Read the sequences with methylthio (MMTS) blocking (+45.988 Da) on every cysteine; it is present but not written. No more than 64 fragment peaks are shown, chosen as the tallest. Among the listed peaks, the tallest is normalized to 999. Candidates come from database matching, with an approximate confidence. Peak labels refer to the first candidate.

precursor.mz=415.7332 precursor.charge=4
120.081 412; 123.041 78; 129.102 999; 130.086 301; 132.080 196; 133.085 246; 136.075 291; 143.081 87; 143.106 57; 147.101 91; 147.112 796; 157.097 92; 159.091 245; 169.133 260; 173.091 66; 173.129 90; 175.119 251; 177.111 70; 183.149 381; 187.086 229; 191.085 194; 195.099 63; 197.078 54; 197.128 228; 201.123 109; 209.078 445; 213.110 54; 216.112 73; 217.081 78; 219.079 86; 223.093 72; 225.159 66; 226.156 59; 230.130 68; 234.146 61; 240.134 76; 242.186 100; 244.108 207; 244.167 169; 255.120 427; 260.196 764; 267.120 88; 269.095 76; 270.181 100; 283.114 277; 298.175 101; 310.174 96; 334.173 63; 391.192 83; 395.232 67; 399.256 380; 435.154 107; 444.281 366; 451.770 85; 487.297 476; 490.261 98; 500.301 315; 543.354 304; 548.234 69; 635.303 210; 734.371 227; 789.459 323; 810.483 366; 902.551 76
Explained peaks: {"175.119": "y1", "487.297": "y4", "789.459": "y7", "395.232": "y7^2+", "902.551": "y8", "451.770": "y8^2+", "500.301": "y9^2+", "219.079": "b2", "435.154": "b4", "548.234": "b5", "191.085": "a2"}
Sequences that fit:
- SMTDILPLSSKPSKR	very high, 99%
Molecular formula: C71H126N20O23S
Theoretical neutral mass: 1658.9025 Da
Error: +0.7 ppm
Cleavages seen: 8 of 14
Measured neutral mass: 1658.904 Da

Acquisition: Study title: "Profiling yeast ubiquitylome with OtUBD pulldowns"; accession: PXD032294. The sample was taken from Saccharomyces cerevisiae. Yeast grown in YPD to mid-log phase and lysed by cryogrinding with NEM. Lysate was native or urea-denatured, then pulled down with OtUBD or control resin and eluted with glycine pH 2.5. Proteins were MMTS-alkylated, trypsin-digested and analysed by LC-MS/MS on a Q Exactive. The sample: material: whole cell lysate, affinity pulldown eluate; medium: YPD; time: mid-exponential phase. Protease for the digest: trypsin. The peptides were measured on Q Exactive.